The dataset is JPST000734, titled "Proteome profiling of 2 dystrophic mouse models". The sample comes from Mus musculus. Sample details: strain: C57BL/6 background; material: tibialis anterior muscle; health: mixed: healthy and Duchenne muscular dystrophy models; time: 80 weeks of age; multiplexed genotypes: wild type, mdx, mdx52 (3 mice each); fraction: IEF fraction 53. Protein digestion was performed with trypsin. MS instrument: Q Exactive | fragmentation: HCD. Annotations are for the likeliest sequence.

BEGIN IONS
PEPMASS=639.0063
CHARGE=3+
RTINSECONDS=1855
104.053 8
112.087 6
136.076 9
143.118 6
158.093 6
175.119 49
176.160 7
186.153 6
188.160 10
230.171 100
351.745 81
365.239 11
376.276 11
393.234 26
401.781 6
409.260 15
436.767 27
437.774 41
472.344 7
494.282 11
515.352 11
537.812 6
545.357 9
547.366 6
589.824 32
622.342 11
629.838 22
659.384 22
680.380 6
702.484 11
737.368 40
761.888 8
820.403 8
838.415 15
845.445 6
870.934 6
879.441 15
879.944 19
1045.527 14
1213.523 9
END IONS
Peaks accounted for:
y1 +R 175.119
y4 +AVK[TMT6plex] 702.484
y4^2 351.745
y5^2 +D 409.260
y8^2 +TME 589.824
y11^2 +TQD 761.888
b1 +[TMT6plex]-Y 393.234
b2 +T 494.282
b3 +Q 622.342
b4 +D 737.368
b5 +T 838.415
b8 +MED 1213.523
y1-NH3 158.093
y2-NH3 515.352
b5-H2O 820.403
a1 365.239
immonium M 104.053
immonium R-NH3 112.087
immonium Y 136.076
intact tag 230.171
Peptide: [TMT6plex]-YTQDTMEDAVK[TMT6plex]R, probability 99%
PTMs: a TMT 6/10/11-plex tag on the N-terminus and a TMT 6/10/11-plex tag on K11
Theoretical neutral mass: 1913.9923 Da
Intensity explained: 65%
Source protein: von Willebrand factor A domain-containing protein 5A (Vwa5a, Q99KC8)
Species: Mus musculus
Neutral mass: 1913.997 Da
Residues the ladder does not order: M6-E7, A9-K11